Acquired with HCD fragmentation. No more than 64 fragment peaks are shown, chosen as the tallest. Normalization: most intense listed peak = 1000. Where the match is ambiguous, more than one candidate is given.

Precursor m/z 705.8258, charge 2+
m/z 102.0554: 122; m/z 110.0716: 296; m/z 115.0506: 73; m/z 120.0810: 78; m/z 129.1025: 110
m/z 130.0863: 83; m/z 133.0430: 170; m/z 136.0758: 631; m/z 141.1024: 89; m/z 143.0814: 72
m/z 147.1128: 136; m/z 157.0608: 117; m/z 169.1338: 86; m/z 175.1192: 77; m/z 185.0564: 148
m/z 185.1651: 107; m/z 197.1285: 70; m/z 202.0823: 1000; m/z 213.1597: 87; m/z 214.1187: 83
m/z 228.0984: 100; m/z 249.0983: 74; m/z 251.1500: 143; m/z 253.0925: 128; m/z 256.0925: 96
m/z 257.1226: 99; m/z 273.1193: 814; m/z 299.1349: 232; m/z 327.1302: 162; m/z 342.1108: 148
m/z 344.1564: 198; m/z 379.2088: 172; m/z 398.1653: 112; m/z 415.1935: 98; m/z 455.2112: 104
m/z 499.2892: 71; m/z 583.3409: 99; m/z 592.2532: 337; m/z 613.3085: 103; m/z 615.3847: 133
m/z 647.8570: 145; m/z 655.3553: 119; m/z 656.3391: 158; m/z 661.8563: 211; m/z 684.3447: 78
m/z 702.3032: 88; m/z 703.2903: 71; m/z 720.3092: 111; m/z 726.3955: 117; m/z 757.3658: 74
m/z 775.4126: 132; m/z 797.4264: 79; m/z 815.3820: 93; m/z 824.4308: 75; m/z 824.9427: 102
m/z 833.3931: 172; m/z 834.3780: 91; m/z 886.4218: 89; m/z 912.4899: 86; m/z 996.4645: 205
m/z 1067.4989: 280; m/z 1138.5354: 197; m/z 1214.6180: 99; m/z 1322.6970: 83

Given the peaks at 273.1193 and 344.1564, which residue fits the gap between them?
It works out to 71.0371, which fits alanine (A) (residue mass 71.0371).

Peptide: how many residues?
Residue count: 12.

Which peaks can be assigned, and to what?
- y2+ +C(cam)Y, 342.1108
- y4+ +HL, 592.2532
- y5+ +Q, 720.3092
- y6+ +L, 833.3931
- y7+ +Y, 996.4645
- y8+ +A, 1067.4989
- y9+ +A, 1138.5354
- b2+ +SN, 202.0823
- b3+ +A, 273.1193
- b4+ +A, 344.1564
- b5+ +A, 415.1935
- y5-NH3+, 703.2903
- b2-NH3+, 185.0564
- b3-NH3+, 256.0925
- b4-NH3+, 327.1302
- b5-NH3+, 398.1653
- int. AA, 143.0814
- int. AAA, 214.1187
- int. HL, 251.1500
- int. NAA, 257.1226
- int. LQH, 379.2088
- immonium H, 110.0716
- immonium C(cam), 133.0430
- immonium Y, 136.0758

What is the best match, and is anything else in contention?
SNAAAYLQHLC(cam)Y 99%

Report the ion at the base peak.
It is b2+ at m/z 202.0823: the first 2 residues (SN), charge 1+.

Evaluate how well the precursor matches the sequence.
Referenced to the computed m/z of 705.8272, the error is -1.9 ppm.

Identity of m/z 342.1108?
That peak, m/z 342.1108, is y2+: the last 2 residues (CY), charge 1+.

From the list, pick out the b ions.
b2, b3, b4 and b5.